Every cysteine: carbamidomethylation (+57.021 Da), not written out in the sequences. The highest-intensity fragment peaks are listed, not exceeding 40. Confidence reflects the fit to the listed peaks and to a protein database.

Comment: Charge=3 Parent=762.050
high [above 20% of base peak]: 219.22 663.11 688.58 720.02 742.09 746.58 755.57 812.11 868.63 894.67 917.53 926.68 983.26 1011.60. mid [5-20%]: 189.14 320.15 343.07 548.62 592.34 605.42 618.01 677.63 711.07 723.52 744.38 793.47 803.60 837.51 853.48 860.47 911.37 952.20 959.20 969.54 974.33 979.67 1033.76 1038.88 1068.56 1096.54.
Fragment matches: 219.22 y2, 320.15 y3, 1096.54 b9, 605.42 b10^2, 663.11 b11^2, 720.02 b12^2, 755.57 b13^2, 812.11 b14^2, 926.68 b16^2, 983.26 b17^2, 1033.76 b18^2, 711.07 b12-H2O^2, 746.58 b13-H2O^2, 917.53 b16-H2O^2
Peptide: M[+15.9949]KYKAISEELDNALNDITSL
Match confidence: 0.99
Modified residues: oxidation on M1
Elemental formula: C98H162N24O36S
Calculated monoisotopic mass: 2283.1304 Da
Share of listed intensity explained: 53%
Backbone bonds with an ion: 9 of 19
From protein: Tropomyosin beta chain isoform X4 (TPM2, A0ABM5FUX8)
Precursor neutral mass: 2283.128 Da
Order taken from the database: M1-E9, N15-D16, S19-L20

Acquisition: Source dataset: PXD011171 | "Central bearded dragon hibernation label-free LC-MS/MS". In terms of species, the sample is from Pogona vitticeps. The digestion used trypsin. Spectra from Orbitrap Fusion Lumos. The fragment scans are low resolution (about ±0.5 m/z).